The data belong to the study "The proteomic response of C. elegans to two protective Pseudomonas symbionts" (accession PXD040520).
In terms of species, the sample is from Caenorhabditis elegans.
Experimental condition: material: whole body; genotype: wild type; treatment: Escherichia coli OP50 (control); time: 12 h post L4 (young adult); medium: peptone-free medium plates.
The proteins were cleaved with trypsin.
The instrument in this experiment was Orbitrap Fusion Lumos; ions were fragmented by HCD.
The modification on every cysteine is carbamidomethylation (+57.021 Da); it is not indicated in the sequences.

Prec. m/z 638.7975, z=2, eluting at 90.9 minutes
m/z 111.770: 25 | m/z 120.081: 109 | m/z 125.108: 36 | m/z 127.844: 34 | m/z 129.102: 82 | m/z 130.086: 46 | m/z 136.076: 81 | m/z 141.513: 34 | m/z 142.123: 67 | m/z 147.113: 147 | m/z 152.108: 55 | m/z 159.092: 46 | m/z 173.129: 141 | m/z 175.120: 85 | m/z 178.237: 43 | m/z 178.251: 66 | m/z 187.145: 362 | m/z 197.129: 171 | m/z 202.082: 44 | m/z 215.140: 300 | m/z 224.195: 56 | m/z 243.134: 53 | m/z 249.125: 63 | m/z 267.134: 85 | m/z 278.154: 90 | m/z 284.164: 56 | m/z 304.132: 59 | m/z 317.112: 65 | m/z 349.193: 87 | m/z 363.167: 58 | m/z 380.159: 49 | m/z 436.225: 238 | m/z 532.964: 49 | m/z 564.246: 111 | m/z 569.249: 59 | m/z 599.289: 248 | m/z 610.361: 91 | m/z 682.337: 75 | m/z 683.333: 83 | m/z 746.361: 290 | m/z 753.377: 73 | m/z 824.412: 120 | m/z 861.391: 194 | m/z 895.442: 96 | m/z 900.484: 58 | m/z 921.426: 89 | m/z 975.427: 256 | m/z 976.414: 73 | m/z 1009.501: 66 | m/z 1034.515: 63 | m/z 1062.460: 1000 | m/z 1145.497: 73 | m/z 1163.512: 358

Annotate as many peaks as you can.
y9+ 1062.460; a2+ 187.145; y10+ 1163.512; b2+ 215.140; y6+ 746.361; y8+ 975.427; y5+ 599.289; y4+ 436.225; y7+ 861.391; b2-H2O+ 197.129; y1+ 147.113; immonium F 120.081; y2+ 278.154; y3+ 349.193; y1-H2O+ 129.102; immonium Y 136.076; y10-H2O+ 1145.497; SND internal 317.112; b3-H2O+ 284.164; y1-NH3+ 130.086; SN internal 202.082

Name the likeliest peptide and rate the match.
LTSNDFYSAMK
Reliability: very strong, 99%

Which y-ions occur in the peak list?
y1, y2, y3, y4, y5, y6, y7, y8, y9 and y10.

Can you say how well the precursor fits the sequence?
We calculate m/z 638.7975, so the error is -0.1 ppm.

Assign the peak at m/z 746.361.
The m/z 746.361 peak is y6+, meaning the last 6 residues (FYSAMK), charge 1+.

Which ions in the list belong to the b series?
b2.